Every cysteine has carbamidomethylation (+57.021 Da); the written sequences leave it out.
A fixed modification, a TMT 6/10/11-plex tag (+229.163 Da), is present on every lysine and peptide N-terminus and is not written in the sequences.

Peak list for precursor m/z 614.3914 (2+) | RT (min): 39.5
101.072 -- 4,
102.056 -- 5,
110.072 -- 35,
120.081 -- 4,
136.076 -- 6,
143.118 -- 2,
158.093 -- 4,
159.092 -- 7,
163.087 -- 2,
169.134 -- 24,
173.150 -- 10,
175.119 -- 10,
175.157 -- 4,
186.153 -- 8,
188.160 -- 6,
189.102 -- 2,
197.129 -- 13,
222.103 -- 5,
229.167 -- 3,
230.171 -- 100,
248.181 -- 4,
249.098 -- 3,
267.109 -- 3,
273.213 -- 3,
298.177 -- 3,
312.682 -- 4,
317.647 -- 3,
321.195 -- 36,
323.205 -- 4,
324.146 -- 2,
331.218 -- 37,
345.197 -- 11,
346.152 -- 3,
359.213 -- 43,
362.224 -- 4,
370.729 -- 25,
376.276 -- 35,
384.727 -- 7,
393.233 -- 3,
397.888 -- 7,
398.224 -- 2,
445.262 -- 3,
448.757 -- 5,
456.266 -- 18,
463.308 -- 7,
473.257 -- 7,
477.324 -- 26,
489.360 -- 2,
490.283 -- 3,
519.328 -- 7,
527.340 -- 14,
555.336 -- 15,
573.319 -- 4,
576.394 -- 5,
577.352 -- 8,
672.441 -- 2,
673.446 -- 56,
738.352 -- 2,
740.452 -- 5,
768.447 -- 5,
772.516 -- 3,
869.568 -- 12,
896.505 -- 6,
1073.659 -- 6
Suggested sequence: EPVPVTK 0.99
Modified residues: only the fixed ones
Molecular formula: C51[13C]8H100N10[15N]2O15
Theoretical neutral mass: 1226.7640 Da
Mass error: +3.4 ppm
Matched intensity: 52%
Source protein: Titin (Ttn, A2ASS6)
Location: 12560-12566
Precursor neutral mass: 1226.768 Da
Residues whose order the peaks leave open: none
Annotation:
tag ion: 230.171
y(4): 673.446
b(1): 359.213
a(1): 331.218
y(1): 376.276
y(2): 477.324
b(2): 456.266
b(3): 555.336
a(3): 527.340
y(6): 869.568
imm. E: 102.056
y(3): 576.394
int(PVT): 298.177
y(5): 772.516

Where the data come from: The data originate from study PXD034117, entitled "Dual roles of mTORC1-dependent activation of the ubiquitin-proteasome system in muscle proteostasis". Organism: Mus musculus. Recorded for this sample: material: skeletal muscle. Digested with trypsin. Instrument of acquisition: Q Exactive HF.